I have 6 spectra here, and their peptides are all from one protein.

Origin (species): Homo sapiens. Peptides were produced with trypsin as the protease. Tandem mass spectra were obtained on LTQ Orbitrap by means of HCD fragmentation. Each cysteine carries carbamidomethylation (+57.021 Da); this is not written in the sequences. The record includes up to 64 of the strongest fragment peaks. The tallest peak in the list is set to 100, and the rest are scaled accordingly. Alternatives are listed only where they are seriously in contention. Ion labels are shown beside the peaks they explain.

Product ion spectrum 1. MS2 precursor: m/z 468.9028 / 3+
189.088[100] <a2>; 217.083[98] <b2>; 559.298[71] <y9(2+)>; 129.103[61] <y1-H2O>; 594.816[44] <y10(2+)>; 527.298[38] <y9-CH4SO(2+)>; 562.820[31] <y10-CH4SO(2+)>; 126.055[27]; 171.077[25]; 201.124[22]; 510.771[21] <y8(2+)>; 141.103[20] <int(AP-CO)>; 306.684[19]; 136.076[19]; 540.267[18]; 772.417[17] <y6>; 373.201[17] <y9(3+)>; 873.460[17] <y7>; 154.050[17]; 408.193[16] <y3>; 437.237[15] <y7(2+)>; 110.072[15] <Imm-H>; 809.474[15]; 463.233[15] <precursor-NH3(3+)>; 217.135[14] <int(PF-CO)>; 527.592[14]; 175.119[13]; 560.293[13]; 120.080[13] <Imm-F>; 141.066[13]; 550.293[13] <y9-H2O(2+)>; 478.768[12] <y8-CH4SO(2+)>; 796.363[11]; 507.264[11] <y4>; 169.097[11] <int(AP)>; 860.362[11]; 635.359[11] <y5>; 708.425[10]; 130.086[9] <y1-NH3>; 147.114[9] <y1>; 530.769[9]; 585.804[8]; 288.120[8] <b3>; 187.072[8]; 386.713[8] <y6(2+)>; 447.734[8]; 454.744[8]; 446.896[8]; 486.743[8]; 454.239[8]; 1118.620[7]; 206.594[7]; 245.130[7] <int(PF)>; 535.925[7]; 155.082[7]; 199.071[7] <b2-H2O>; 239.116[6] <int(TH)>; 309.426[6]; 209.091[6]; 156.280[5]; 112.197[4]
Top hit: SEAPFTHKVNM[Oxidation]K
Confidence: almost certain

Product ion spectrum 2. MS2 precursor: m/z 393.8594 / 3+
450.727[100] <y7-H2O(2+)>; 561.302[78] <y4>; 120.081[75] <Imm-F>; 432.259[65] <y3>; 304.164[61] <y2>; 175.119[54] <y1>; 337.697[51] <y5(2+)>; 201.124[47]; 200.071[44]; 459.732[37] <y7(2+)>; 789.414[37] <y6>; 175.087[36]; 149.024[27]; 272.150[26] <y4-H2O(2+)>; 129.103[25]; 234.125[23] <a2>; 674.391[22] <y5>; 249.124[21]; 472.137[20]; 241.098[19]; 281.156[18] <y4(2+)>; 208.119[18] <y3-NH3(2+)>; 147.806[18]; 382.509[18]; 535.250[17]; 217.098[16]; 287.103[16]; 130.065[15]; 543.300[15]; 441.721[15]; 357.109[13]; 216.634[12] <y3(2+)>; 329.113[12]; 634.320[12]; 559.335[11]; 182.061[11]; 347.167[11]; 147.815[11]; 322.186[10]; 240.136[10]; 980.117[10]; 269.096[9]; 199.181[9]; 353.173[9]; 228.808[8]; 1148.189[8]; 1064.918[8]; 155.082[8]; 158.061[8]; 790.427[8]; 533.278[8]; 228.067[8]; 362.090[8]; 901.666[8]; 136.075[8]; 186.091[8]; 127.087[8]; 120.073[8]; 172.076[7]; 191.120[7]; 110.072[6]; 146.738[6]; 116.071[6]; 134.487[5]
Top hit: NFEDLEKER
Confidence: almost certain

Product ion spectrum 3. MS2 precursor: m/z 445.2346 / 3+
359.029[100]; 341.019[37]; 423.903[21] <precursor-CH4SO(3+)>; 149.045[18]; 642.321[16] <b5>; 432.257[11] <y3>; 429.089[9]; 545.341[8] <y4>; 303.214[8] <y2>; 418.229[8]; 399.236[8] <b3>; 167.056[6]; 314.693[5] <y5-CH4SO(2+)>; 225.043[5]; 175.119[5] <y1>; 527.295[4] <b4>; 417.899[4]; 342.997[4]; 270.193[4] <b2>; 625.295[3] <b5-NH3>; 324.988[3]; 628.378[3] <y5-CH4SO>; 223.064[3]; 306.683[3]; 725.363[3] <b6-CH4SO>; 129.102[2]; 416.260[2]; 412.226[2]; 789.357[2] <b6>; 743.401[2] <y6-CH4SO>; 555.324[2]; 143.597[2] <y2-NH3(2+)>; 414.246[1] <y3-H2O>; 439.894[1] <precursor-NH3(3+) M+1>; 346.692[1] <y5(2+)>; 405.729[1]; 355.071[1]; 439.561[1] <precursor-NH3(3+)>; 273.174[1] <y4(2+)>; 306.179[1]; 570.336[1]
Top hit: RIEQDM[Oxidation]LEKR
Confidence: almost certain

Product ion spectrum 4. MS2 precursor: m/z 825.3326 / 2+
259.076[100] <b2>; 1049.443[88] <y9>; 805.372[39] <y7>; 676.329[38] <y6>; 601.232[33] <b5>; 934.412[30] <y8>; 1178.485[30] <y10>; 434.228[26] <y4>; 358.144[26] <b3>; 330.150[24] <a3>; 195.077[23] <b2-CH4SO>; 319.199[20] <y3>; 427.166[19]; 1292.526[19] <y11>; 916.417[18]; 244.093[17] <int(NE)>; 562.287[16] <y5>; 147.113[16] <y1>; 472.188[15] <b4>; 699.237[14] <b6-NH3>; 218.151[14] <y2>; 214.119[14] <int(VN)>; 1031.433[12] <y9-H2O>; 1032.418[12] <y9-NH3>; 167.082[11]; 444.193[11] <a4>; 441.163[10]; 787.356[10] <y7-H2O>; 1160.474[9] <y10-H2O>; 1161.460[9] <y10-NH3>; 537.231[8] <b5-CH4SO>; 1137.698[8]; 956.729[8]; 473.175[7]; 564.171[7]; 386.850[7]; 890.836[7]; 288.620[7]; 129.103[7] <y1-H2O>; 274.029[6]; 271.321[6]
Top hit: [Gln->pyro-Glu]-QM[Oxidation]VNEDEENQDTAK
Confidence: almost certain

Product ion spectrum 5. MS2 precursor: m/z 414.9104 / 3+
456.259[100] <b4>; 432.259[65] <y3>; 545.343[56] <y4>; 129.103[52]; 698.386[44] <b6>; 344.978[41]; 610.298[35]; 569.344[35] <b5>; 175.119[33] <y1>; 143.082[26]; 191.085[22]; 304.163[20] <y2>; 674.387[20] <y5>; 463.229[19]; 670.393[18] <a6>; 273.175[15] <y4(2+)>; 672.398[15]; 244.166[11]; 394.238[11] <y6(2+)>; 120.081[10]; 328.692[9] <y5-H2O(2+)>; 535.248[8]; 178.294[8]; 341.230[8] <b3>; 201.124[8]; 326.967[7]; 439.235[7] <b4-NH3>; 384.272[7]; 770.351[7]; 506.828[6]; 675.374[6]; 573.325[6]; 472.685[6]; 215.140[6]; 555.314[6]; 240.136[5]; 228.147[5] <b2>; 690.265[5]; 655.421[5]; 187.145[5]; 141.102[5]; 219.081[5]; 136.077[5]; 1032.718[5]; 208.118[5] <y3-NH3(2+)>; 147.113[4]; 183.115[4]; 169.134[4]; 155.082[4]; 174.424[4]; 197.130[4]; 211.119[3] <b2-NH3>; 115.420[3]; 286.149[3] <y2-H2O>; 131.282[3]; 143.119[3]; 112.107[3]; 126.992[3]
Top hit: RAIDLEIKER
Confidence: almost certain

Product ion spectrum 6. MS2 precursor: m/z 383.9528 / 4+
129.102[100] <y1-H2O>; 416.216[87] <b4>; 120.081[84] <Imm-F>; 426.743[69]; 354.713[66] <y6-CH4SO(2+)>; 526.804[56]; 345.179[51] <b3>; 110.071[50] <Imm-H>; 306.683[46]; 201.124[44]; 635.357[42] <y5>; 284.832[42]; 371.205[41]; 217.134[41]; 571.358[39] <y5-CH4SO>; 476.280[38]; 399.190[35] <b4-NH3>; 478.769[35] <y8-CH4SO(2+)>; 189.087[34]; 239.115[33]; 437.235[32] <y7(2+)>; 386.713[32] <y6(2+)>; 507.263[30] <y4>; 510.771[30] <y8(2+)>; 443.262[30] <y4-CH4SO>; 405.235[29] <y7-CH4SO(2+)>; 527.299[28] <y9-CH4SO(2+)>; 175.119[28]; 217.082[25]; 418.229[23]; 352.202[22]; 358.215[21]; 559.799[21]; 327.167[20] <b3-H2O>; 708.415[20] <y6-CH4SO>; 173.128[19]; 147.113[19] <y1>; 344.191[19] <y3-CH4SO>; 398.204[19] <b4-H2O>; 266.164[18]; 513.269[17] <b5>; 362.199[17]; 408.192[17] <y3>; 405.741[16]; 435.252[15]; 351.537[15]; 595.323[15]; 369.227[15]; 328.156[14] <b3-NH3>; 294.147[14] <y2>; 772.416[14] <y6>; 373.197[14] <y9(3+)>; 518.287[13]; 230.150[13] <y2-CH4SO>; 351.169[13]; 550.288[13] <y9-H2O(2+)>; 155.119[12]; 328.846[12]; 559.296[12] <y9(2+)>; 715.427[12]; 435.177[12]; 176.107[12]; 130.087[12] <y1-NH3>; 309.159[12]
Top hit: KSEAPFTHKVNM[Oxidation]K
Confidence: almost certain

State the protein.
Nexilin (NEXN, Q0ZGT2).

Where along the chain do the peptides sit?
RIEQDMLEKR (128-137), NFEDLEKER (188-196), QMVNEDEENQDTAK (287-300), RAIDLEIKER (475-484), KSEAPFTHKVNMK (502-514), SEAPFTHKVNMK (503-514).

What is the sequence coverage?
They account for 56 of the protein's 675 residues (8%).